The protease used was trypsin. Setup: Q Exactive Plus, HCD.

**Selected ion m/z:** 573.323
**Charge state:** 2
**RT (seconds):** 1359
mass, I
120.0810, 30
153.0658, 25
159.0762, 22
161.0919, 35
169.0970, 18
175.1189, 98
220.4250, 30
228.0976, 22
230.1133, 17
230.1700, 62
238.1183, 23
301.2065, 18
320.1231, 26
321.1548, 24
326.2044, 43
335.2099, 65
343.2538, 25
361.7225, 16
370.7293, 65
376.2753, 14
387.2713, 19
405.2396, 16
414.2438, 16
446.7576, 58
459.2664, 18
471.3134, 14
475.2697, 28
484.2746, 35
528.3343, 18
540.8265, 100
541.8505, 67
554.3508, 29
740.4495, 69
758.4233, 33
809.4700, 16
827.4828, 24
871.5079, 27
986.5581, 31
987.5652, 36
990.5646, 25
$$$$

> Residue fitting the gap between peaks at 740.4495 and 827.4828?
Taking the difference yields 87.0333, in agreement with serine (S), residue mass 87.0320.

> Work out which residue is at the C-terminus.
It is alanine (A).

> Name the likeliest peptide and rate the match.
  (tmt)-IAGTPASTGAA - 0.99

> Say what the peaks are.
| m/z | ion |
|---|---|
| 161.0919 | y2 |
| 230.1700 | whole tag |
| 343.2538 | b1 |
| 471.3134 | b3 |
| 554.3508 | b4-18 |
| 740.4495 | b6 |
| 809.4700 | b7-18 |
| 827.4828 | b7 |

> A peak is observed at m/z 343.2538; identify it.
m/z 343.2538 is identified as b1, representing the first residue (I), charge 1+.

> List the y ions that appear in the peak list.
y2.

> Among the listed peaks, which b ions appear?
b1, b3, b6 and b7.

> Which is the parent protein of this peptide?
Bacterioferritin (DQK91_16975, A0A6P1ZEG7), residues 155 to 165.